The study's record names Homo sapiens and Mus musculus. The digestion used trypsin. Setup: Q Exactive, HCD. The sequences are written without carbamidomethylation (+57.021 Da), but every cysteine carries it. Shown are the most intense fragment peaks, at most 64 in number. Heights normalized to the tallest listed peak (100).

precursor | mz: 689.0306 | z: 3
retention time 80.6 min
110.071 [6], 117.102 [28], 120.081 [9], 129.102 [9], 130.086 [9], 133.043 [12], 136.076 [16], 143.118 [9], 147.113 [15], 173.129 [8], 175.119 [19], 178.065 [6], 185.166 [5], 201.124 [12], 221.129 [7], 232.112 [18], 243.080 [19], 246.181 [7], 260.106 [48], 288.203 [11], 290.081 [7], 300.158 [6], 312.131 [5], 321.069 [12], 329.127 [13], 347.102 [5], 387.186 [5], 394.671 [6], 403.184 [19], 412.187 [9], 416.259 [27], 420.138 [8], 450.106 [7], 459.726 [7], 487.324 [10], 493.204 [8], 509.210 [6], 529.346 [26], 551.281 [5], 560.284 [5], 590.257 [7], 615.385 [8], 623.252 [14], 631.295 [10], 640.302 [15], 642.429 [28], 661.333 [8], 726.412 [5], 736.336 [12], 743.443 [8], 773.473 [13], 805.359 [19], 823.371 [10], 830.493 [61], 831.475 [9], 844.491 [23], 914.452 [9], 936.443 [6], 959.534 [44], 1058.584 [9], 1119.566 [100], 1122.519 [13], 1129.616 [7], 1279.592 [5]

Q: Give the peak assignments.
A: 110.071 = imm. H | 129.102 = y1-H2O | 130.086 = y1-NH3 | 147.113 = y1 | 246.181 = y2 | 300.158 = LAD internal | 312.131 = b5^2 | 387.186 = SLAD internal | 403.184 = b7-H2O^2 | 412.187 = b7^2 | 459.726 = b8-H2O^2 | 487.324 = y5 | 509.210 = b4 | 615.385 = y6 | 623.252 = b5 | 726.412 = y7-NH3 | 736.336 = b6 | 743.443 = y7 | 805.359 = b7-H2O | 823.371 = b7 | 844.491 = y8 | 936.443 = b8 | 1058.584 = y10 | 1122.519 = b10 | 1129.616 = y11

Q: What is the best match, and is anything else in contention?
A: {"HNEQNLSLADVTQQAGLVK": 0.99}
Looks chimeric with: VCCEGMLIQLR [z=2] - 175.119 = y1 | 260.106 = b2 | 288.203 = y2 | 416.259 = y3 | 420.138 = b3 | 529.346 = y4 | 642.429 = y5 | 773.473 = y6 | 830.493 = y7 | 959.534 = y8 | 1119.566 = y9 | 1279.592 = y10